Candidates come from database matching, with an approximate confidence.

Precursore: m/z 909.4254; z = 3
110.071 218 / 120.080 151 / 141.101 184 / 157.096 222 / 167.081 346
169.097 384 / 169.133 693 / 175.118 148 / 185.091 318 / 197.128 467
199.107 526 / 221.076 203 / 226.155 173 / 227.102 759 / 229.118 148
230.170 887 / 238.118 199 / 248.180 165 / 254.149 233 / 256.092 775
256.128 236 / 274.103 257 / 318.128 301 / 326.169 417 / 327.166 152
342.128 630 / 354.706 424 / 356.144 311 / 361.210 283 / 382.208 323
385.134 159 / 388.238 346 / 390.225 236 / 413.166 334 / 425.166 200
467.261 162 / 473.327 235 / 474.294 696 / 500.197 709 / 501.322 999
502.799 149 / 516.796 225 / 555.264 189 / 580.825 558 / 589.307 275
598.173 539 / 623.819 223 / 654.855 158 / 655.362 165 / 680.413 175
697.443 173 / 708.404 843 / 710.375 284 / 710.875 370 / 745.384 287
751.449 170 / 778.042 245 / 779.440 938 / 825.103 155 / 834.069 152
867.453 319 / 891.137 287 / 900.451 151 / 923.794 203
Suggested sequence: [TMT6plex]-MLPHAPGVQMQAIPEDAIPEES[Phospho]G
Conf.: high, 90%
Modifications: a TMT 6/10/11-plex tag on the N-terminus and phosphorylation on S22
Molecular formula: C112[13C]4H186N28[15N]O40PS2
Precursor error: -5.6 ppm
Share of listed intensity explained: 45%
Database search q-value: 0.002
Organism: Homo sapiens
Neutral mass: 2725.254 Da
Residues whose order the peaks leave open: P3-H4, P6-G7, M10-Q11, A12-I18, P19-G23
Annotated peaks: H immonium (110.071), tag ion (230.170), int(PGV) (254.149), y3-H3PO4 (274.103), int(PED) (342.128), b4^2 (354.706), int(PEE) (356.144), b1 (361.210), int(PGVQ) (382.208), b5^2 (390.225), int(PEDA) (413.166), b7^2 (467.261), b2 (474.294), y5-H3PO4 (500.197), b8^2 (516.796), b9^2 (580.825), y5 (598.173), a4 (680.413), b4 (708.404), b11^2 (710.375), b11^2+i (710.875), a5 (751.449), b5 (779.440)

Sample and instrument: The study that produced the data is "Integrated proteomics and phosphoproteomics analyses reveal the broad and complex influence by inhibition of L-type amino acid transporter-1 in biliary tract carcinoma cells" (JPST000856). The biological material was derived from Homo sapiens. Conditions of this sample: strain: HuCCT1; material: biliary tract cancer cells; extract: IMAC phosphopeptide enrichment. The peptides result from digestion with trypsin. Analysis was carried out on Q Exactive.